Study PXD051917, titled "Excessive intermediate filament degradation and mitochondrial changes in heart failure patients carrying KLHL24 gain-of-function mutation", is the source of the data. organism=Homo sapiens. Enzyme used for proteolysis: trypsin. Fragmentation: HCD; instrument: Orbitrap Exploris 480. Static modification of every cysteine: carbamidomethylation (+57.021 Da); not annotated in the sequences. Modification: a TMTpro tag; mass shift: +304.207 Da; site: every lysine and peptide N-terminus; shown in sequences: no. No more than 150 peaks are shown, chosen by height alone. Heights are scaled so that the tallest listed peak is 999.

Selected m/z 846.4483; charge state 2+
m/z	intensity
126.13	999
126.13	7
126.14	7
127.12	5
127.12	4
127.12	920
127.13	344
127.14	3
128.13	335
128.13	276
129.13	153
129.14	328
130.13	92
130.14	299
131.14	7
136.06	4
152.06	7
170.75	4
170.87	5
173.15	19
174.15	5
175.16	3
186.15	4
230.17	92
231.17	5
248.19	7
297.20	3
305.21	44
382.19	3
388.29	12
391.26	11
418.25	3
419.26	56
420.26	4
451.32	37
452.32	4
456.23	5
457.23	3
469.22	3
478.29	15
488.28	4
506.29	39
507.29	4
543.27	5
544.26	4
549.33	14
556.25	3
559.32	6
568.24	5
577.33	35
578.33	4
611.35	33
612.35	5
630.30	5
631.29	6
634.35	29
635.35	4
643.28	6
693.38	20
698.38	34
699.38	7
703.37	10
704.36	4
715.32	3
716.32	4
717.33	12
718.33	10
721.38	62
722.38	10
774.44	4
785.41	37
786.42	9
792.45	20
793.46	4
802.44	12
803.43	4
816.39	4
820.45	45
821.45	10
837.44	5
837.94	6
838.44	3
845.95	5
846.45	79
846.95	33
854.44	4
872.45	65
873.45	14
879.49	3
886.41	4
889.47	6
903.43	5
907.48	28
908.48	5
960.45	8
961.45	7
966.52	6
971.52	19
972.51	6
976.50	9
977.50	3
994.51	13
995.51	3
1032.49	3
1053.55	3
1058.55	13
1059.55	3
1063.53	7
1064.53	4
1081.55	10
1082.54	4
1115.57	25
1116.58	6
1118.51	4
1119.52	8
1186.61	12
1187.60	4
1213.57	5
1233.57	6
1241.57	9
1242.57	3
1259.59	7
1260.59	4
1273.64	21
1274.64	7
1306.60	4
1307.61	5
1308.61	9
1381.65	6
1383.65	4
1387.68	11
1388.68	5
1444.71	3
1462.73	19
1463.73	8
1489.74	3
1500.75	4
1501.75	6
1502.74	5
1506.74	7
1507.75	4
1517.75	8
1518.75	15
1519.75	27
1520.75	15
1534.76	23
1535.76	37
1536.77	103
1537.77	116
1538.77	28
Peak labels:
451.32 → y1
611.35 → y2
698.38 → y3
785.41 → y4
872.45 → y5
971.52 → y6
1058.55 → y7
1115.57 → y8
1186.61 → y9
1273.64 → y10
419.26 → b1
506.29 → b2
577.33 → b3
634.35 → b4
721.38 → b5
820.45 → b6
907.48 → b7
994.51 → b8
1081.55 → b9
1241.57 → b10
854.44 → y5-H2O
488.28 → b2-H2O
559.32 → b3-H2O
703.37 → b5-H2O
704.36 → b5-NH3
802.44 → b6-H2O
889.47 → b7-H2O
976.50 → b8-H2O
1063.53 → b9-H2O
391.26 → a1
478.29 → a2
549.33 → a3
693.38 → a5
792.45 → a6
879.49 → a7
966.52 → a8
1053.55 → a9
1213.57 → a10
837.44 → prec-H2O^2
837.94 → prec-NH3^2
846.45 → prec^2
305.21 → whole tag
126.13 → tag reporter
126.13 → tag reporter
126.14 → tag reporter
127.12 → tag reporter
127.12 → tag reporter
127.13 → tag reporter
127.14 → tag reporter
128.13 → tag reporter
128.13 → tag reporter
129.13 → tag reporter
129.14 → tag reporter
130.13 → tag reporter
130.14 → tag reporter
131.14 → tag reporter
420.26 → b1 iso1
452.32 → y1 iso1
507.29 → b2 iso1
578.33 → b3 iso1
612.35 → y2 iso1
635.35 → b4 iso1
699.38 → y3 iso1
722.38 → b5 iso1
786.42 → y4 iso1
793.46 → a6 iso1
821.45 → b6 iso1
838.44 → prec-NH3^2 iso1
846.95 → prec^2 iso1
873.45 → y5 iso1
908.48 → b7 iso1
972.51 → y6 iso1
977.50 → b8-H2O iso1
995.51 → b8 iso1
1059.55 → y7 iso1
1064.53 → b9-H2O iso1
1082.54 → b9 iso1
1187.60 → y9 iso1
1242.57 → b10 iso1
1274.64 → y10 iso1
Hits:
1) NSAGSVSSSCK	almost certain, 99%
PTMs: only the fixed ones
Precursor error: +0.9 ppm
Matched intensity: 86%
Bond coverage: 10 of 10
From protein: Titin (TTN, Q8WZ42)
Protein positions: 33855-33865
Organism: Homo sapiens
Precursor neutral mass: 1690.882 Da
Residues the ladder does not order: none